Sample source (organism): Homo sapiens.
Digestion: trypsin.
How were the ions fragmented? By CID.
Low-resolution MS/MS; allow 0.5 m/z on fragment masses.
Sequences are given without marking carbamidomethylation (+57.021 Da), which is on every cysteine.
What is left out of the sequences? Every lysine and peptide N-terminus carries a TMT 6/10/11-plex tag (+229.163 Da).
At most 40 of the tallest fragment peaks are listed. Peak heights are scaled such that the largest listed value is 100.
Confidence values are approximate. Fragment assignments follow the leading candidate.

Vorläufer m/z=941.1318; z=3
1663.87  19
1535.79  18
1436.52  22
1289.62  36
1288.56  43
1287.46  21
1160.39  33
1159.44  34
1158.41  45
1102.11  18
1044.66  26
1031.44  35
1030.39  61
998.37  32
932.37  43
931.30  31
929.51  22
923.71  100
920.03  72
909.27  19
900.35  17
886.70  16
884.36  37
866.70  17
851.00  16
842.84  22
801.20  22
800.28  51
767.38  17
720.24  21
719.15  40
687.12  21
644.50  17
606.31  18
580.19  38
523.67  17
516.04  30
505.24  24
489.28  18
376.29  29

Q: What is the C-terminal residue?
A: The residue is arginine (R).

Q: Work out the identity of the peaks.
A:
b7: 1030.39
b5: 800.28
y10: 1158.41
b9: 1288.56
y5: 719.15
b8²⁺ or y10²⁺: 580.19
b9 13C: 1289.62
b7 13C: 1031.44
b6: 931.30
b5 13C: 801.20
y11: 1287.46
b4: 687.12
y5 13C: 720.24
y4: 606.31
y13²⁺: 767.38
y11²⁺: 644.50

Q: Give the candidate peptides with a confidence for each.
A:
#1 DVENIMVEEFVEGGPLDLFM[+15.9949]HR (confidence 0.98)

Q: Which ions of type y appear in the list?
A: y4, y5, y10, y11 and y13.

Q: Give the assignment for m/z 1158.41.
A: At m/z 1158.41 the ion is y10, which denotes the last 10 residues (GGPLDLFMHR), charge 1+.

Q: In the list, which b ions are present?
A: b4, b5, b6, b7 and b9.

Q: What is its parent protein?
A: Tyrosine-protein kinase JAK1 (JAK1, P23458), residues 660 to 681.